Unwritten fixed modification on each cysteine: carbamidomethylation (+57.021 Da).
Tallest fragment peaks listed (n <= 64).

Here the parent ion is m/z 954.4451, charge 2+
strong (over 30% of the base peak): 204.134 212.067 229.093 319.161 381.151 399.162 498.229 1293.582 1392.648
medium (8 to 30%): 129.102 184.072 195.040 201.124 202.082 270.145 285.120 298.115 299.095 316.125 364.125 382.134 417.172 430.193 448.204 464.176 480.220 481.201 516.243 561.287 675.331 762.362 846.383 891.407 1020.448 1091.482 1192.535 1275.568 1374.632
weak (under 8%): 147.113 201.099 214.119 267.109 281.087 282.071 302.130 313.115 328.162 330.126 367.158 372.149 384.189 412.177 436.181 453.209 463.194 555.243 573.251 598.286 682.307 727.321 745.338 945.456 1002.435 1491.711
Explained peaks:
129.102 → y(1)-H2O
147.113 → y(1)
184.072 → NS-H2O internal
201.099 → a(2)
201.124 → TV internal
202.082 → NS internal
204.134 → y(2)
212.067 → b(2)-NH3
229.093 → b(2)
298.115 → b(3)-H2O
299.095 → b(3)-NH3
316.125 → b(3)
319.161 → y(3)
399.162 → b(4)-H2O
417.172 → b(4)
430.193 → y(4)-H2O
448.204 → y(4)
498.229 → b(5)-H2O
516.243 → b(5)
561.287 → y(5)
598.286 → b(6)-NH3
675.331 → y(6)
745.338 → y(7)-NH3
762.362 → y(7)
891.407 → y(8)
1002.435 → y(9)-H2O
1020.448 → y(9)
1091.482 → y(10)
1192.535 → y(11)
1275.568 → y(12)-H2O
1293.582 → y(12)
1374.632 → y(13)-H2O
1392.648 → y(13)
1491.711 → y(14)
Match: NNSTVVTTAEESNLEN(deam)GK
Estimated probability: 99%
Mods: deamidation on N16
Mass error: +0.0 ppm
Share of listed intensity explained: 73%
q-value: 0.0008
From protein: Pseudouridylate synthase 1 homolog (LOC118278169, A0A9R0EQX4)
Residues: 451-468
Taxon: Spodoptera frugiperda

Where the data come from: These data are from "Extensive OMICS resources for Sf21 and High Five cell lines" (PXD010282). Species in the dataset: Spodoptera frugiperda and Trichoplusia ni. Recorded for this sample: strain: Sf21; material: cells; extract: tryptic peptides, high pH reversed-phase prefractionated; method: MaxQuant Andromeda peak list, HCD FTMS. Protease: trypsin. Multiply charged fragments may be listed at their singly charged m/z, since the data were charge-deconvoluted.